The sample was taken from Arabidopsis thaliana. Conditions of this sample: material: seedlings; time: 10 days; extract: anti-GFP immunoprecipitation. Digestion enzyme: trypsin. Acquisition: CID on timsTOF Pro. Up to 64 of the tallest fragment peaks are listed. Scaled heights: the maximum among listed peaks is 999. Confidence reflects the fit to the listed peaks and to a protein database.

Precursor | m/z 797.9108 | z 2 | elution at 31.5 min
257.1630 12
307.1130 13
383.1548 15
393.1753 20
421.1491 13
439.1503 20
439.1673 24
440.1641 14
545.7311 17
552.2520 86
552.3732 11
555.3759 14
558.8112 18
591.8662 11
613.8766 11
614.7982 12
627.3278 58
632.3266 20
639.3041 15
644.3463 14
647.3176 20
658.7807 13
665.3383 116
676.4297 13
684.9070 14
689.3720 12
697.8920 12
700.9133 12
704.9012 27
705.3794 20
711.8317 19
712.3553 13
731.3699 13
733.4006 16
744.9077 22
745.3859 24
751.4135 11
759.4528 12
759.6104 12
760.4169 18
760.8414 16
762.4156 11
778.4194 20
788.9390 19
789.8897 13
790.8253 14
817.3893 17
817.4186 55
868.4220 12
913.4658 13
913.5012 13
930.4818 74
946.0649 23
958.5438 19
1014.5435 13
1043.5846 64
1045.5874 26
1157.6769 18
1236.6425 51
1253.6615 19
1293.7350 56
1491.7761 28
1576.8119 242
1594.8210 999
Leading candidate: EGDHIIIGQC(cam)RPLS
Match confidence: 50%
Other possibilities: EGDHLIIGQC(cam)RPLS [50%]
These differ only by I and L, which have the same mass.
Measured neutral mass: 1593.807 Da
Interpreted peaks, taking the likeliest candidate:
257.1630 12 unassigned
307.1130 13 unassigned
383.1548 15 unassigned
393.1753 20 unassigned
421.1491 13 b4-H2O
439.1503 20 b4
439.1673 24 unassigned
440.1641 14 unassigned
545.7311 17 unassigned
552.2520 86 b5
552.3732 11 unassigned
555.3759 14 unassigned
558.8112 18 unassigned
591.8662 11 unassigned
613.8766 11 unassigned
614.7982 12 unassigned
627.3278 58 unassigned
632.3266 20 y5
639.3041 15 unassigned
644.3463 14 unassigned
647.3176 20 b6-H2O
658.7807 13 unassigned
665.3383 116 b6
676.4297 13 unassigned
684.9070 14 unassigned
689.3720 12 unassigned
697.8920 12 unassigned
700.9133 12 unassigned
704.9012 27 unassigned
705.3794 20 unassigned
711.8317 19 unassigned
712.3553 13 unassigned
731.3699 13 unassigned
733.4006 16 y13++
744.9077 22 unassigned
745.3859 24 b13++
751.4135 11 unassigned
759.4528 12 unassigned
759.6104 12 unassigned
760.4169 18 b7-H2O
760.8414 16 unassigned
762.4156 11 unassigned
778.4194 20 b7
788.9390 19 unassigned
789.8897 13 unassigned
790.8253 14 unassigned
817.3893 17 y7
817.4186 55 b8-H2O
868.4220 12 unassigned
913.4658 13 y8-NH3
913.5012 13 unassigned
930.4818 74 y8
946.0649 23 unassigned
958.5438 19 unassigned
1014.5435 13 unassigned
1043.5846 64 y9
1045.5874 26 unassigned
1157.6769 18 unassigned
1236.6425 51 unassigned
1253.6615 19 unassigned
1293.7350 56 y11
1491.7761 28 unassigned
1576.8119 242 unassigned
1594.8210 999 parent